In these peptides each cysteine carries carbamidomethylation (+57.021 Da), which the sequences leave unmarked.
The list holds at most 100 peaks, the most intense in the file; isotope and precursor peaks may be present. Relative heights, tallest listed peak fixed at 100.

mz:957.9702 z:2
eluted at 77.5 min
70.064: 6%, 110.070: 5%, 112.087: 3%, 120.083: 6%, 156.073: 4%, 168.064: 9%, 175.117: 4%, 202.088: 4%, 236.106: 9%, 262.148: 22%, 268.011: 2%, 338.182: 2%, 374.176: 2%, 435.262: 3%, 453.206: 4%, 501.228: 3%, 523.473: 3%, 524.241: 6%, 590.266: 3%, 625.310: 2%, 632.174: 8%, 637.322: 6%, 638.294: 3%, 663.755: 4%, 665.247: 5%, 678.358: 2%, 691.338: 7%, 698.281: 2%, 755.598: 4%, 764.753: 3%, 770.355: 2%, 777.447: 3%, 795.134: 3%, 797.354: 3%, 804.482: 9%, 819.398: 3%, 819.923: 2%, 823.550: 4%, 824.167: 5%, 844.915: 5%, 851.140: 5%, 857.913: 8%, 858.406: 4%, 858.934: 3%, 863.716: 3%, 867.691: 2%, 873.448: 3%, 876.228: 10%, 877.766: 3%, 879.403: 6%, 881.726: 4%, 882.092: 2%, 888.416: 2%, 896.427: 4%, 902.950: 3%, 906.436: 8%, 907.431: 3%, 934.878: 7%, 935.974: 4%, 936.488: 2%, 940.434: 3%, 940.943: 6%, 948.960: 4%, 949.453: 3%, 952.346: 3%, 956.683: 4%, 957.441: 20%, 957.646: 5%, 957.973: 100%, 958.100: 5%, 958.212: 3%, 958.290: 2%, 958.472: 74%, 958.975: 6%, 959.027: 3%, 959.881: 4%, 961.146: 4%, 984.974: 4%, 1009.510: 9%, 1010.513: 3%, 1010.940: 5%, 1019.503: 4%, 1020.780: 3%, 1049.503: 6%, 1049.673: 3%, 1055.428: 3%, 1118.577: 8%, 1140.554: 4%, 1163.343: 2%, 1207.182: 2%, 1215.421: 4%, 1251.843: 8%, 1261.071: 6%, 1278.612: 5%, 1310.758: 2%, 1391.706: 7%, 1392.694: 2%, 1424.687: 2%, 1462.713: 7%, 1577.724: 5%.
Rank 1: SLHDALCVLSQTVNDSR
Chance of being right: 0.99
Not ruled out: -
Mods: only the fixed ones
Formula: C78H131N25O29S
Matched intensity: 39%
Bonds covered: 13 of 16
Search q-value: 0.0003
Precursor neutral mass: 1913.926 Da
Residues whose order the peaks leave open: S1-L2, T12-V13, N14-D15
Marked peaks: 110.070 = imm(H); 112.087 = imm(R-NH3); 175.117 = y1; 262.148 = y2; 338.182 = b3; 453.206 = b4; 524.241 = b5; 637.322 = b6; 691.338 = y6; 797.354 = b7; 819.398 = y7; 857.913 = y15++; 888.416 = y8-H2O; 896.427 = b8; 906.436 = y8; 907.431 = y8 13C; 948.960 = precursor-H2O++; 957.973 = precursor++; 1009.510 = b9; 1010.513 = b9 13C; 1019.503 = y9; 1118.577 = y10; 1278.612 = y11; 1391.706 = y12; 1424.687 = b13; 1462.713 = y13; 1577.724 = y14

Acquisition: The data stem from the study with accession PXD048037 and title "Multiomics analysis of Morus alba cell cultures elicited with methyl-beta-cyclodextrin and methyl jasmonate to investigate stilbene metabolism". The sample was taken from Morus alba. Recorded for this sample: material: suspension culture cells; extract: total protein, phenol extraction, tryptic digest. Proteins were proteolysed with trypsin. Peptides were fragmented with CID and the spectra were recorded on 6550 iFunnel Q-TOF LC/MS.